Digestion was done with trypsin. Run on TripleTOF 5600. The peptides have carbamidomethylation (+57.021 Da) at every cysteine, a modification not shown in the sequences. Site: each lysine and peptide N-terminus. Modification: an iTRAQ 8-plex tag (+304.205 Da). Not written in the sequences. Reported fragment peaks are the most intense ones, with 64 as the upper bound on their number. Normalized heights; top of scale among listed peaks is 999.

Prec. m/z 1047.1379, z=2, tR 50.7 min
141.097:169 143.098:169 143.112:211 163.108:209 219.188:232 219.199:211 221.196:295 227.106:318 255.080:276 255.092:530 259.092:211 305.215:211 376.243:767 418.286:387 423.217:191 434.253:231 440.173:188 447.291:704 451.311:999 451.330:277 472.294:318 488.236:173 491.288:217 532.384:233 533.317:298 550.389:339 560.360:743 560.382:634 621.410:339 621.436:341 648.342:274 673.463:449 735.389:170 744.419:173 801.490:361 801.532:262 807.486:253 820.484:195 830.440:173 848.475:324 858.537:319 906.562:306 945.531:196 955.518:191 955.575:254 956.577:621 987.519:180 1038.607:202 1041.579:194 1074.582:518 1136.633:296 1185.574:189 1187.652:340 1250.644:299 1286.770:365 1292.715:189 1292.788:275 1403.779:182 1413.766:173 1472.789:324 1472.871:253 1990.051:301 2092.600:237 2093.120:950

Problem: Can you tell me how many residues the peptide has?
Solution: It contains 15 residues.

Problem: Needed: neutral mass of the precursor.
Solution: The expression (m/z − 1.00728) × 2 evaluates to 2092.261 Da.

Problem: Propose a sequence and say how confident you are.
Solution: AAILQGVTEVADAVK
Estimated confidence: 0.99
Competing matches: none in contention

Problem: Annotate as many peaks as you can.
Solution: y1 (451.31) | y2 (550.39) | y3 (621.44) | y5 (807.49) | y6 (906.56) | y8 (1136.63) | y10 (1292.72) | b1 (376.24) | b2 (447.29) | b3 (560.38) | b4 (673.46) | b6 (858.54) | b10 (1286.77) | y11-17 (1403.78) | a3 (532.38) | prec-17^2+ (1038.61) | whole tag (305.22)

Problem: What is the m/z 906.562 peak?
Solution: m/z 906.562 is identified as y6, representing the last 6 residues (VADAVK), charge 1+.

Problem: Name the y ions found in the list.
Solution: y1, y2, y3, y5, y6, y8 and y10.